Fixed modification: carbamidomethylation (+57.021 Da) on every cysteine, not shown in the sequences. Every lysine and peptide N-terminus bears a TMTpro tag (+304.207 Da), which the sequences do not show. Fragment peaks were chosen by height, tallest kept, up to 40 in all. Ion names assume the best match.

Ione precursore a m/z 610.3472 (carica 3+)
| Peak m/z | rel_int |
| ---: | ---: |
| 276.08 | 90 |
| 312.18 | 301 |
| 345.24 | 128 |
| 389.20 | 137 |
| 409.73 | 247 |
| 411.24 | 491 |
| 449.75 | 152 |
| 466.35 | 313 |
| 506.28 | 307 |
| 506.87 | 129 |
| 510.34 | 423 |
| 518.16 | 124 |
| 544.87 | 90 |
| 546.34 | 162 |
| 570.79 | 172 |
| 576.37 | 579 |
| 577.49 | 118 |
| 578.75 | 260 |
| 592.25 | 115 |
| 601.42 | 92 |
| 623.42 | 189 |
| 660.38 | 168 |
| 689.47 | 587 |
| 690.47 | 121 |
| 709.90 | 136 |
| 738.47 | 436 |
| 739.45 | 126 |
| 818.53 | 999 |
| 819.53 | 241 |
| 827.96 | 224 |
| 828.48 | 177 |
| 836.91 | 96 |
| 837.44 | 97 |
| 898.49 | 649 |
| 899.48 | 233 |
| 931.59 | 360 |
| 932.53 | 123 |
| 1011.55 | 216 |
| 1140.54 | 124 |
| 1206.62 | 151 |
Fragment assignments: y2 312.18, y3 411.24, y4 510.34, y5 623.42, y6 738.47, y7 898.49, y7++ 449.75, y8 1011.55, y8++ 506.28, y9 1140.54, y9++ 570.79, b3 576.37, b4 689.47, b4++ 345.24, b5 818.53, b5++ 409.73, b6 931.59, b6++ 466.35, b7++ 546.34, b8 1206.62, b9++ 660.38, b10++ 709.90, b12++ 827.96, b3 M+1 577.49, b4 M+1 690.47, y6 M+1 739.45, b5 M+1 819.53, y7 M+1 899.48, b6 M+1 932.53
Top candidate: ASLIELCDLVVHR
Conf.: 99%
Elemental formula: C74[13C]7H138N20[15N]2O23S
Error: -0.2 ppm
Bond coverage: 10 of 12
Species: Streptomyces formicae
Measured neutral mass: 1828.020 Da
Residues whose order the peaks leave open: A1-L3

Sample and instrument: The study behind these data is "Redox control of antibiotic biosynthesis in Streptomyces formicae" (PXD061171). Species of origin: Streptomyces formicae. Recorded for this sample: material: whole-cell biomass; medium: SFM agar; time: 5 days growth. enzyme=trypsin. Instrument: Orbitrap Eclipse (fragmentation by CID). MS2 resolution: low (0.5 m/z tolerance).